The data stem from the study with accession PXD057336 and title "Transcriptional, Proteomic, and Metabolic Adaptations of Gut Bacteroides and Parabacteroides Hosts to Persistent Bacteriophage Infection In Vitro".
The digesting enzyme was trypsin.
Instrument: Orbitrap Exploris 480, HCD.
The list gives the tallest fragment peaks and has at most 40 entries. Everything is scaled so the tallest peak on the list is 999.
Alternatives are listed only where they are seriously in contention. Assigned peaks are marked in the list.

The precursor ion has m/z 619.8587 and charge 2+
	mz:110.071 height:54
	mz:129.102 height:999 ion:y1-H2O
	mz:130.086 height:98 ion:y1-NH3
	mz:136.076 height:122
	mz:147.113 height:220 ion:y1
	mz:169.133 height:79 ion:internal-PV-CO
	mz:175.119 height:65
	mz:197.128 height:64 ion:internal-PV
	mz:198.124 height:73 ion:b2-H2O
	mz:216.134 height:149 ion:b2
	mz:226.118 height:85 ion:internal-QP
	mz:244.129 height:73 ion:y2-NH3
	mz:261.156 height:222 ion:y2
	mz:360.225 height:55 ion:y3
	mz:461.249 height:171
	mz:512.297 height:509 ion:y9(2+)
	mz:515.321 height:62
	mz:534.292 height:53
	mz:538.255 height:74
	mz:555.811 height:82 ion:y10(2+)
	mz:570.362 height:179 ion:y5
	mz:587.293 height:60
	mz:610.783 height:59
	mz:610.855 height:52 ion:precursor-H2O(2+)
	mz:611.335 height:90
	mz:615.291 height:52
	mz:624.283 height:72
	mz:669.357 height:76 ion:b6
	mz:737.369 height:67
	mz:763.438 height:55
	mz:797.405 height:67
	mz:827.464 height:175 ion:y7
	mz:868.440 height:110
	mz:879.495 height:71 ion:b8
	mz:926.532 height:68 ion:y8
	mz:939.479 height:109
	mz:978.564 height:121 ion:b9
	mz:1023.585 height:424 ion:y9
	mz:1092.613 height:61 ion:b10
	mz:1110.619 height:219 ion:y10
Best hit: KSPVEQPLVNK, 0.99
Elemental formula: C55H95N15O17; Matched intensity: 76%; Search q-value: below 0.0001; Neutral mass: 1237.703 Da; Order taken from the database: E5-Q6, P7-L8